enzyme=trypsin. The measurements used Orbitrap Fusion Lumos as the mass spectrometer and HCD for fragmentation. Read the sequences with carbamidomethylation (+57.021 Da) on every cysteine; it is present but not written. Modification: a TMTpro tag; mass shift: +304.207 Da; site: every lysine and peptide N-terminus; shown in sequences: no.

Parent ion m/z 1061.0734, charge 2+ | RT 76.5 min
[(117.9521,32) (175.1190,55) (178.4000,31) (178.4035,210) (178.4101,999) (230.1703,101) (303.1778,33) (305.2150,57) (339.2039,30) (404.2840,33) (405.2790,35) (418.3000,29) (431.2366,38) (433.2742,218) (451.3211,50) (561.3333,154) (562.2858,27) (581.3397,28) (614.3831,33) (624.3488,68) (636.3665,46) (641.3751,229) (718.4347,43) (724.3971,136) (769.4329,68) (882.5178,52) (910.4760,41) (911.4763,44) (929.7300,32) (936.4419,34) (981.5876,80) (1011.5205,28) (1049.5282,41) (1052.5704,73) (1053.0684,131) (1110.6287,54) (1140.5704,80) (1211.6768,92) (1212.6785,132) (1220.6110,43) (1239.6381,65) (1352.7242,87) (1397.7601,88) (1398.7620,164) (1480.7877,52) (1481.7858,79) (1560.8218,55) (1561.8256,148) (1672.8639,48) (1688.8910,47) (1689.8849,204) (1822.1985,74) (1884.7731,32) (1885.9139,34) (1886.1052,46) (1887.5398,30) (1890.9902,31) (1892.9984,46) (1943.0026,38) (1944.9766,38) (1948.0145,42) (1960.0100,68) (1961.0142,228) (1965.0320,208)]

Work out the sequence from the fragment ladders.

Neutral precursor mass: 2120.132 Da, from m/z 1061.0734 at charge 2+.

Take water plus a proton (19.018) as the start and read the y series from the C-terminus:
y1 175.1190: +156.1012 = R
y2 303.1778: +128.0588 = Q
y3 431.2366: +128.0588 = Q
y5 641.3751: +210.1385 = a mass that would fit L/I + P
y6 769.4329: +128.0578 = Q
y7 882.5178: +113.0849 = L/I
y8 981.5876: +99.0698 = V
y9 1110.6287: +129.0411 = E
y10 1211.6768: +101.0481 = T
y11 1397.7601: +186.0833 = W
y12 1560.8218: +163.0617 = Y
y13 1688.8910: +128.0692 = Q
Step from the last y ion to MH+: 432.25 = Q with the terminal +304.21

b fragments, read from the N-terminus, starting with one proton (1.007):
b1 433.2742: +432.2669 = Q with the terminal +304.21
b2 561.3333: +128.0591 = Q
b3 724.3971: +163.0638 = Y
b4 910.4760: +186.0789 = W
b5 1011.5205: +101.0445 = T
b6 1140.5704: +129.0499 = E
b7 1239.6381: +99.0677 = V
b8 1352.7242: +113.0861 = L/I
b9 1480.7877: +128.0635 = Q

What the steps support is QQYWTEVLQ<210.1385>QQR; they leave the rest open. I and L are not distinguished.

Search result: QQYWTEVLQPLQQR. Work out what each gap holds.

- PL: calculated 210.137, observed 210.1385
Whole peptide: calculated 2120.134 Da, measured 2120.132.

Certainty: 0.99
Assigned peaks:
175.1190 → y_1+
303.1778 → y_2+
431.2366 → y_3+
641.3751 → y_5+
769.4329 → y_6+
882.5178 → y_7+
981.5876 → y_8+
1110.6287 → y_9+
1211.6768 → y_10+
1397.7601 → y_11+
1560.8218 → y_12+
1688.8910 → y_13+
433.2742 → b_1+
561.3333 → b_2+
724.3971 → b_3+
910.4760 → b_4+
1011.5205 → b_5+
1140.5704 → b_6+
1239.6381 → b_7+
1352.7242 → b_8+
1480.7877 → b_9+
624.3488 → y_5-NH3+
405.2790 → a_1+
1052.5704 → parent-NH3++
339.2039 → int LQP
305.2150 → tag ion
911.4763 → b_4+ isotope
1053.0684 → parent-NH3++ isotope
1212.6785 → y_10+ isotope
1481.7858 → b_9+ isotope